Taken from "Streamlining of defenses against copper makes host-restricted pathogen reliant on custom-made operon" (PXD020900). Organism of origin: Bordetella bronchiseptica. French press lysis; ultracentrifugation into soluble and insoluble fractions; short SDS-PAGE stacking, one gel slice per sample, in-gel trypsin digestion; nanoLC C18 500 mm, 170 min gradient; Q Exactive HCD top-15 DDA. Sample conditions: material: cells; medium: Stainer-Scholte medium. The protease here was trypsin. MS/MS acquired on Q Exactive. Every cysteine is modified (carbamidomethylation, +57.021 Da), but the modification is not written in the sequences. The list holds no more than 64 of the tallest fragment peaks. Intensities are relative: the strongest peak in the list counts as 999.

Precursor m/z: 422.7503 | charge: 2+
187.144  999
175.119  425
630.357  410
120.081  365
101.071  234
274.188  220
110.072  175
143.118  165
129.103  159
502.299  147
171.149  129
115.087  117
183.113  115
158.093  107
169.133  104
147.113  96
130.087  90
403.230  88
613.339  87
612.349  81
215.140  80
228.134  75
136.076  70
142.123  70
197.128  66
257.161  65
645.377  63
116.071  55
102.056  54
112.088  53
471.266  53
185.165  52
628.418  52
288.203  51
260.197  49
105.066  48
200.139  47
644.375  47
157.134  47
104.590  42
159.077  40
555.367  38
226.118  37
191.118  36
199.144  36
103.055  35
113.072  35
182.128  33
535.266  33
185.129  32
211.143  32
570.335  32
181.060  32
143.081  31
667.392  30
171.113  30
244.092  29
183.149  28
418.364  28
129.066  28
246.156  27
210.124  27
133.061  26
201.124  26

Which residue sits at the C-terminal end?
Arginine (R).

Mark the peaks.
y_1 +R 175.119, y_2 +V 274.188, y_3 +E 403.230, y_4 +V 502.299, y_5 +Q 630.357, b_2 +TI 215.140, y_1-NH3 158.093, y_2-NH3 257.161, y_5-H2O 612.349, b_2-H2O 197.128, a_2 187.144, int. QV-CO 200.139, int. QV 228.134, Imm-Q 101.071, Imm-E 102.056, Imm-R-NH3 112.088

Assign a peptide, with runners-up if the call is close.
{"TIQVEVR": "very likely, 90%"}

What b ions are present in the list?
b2.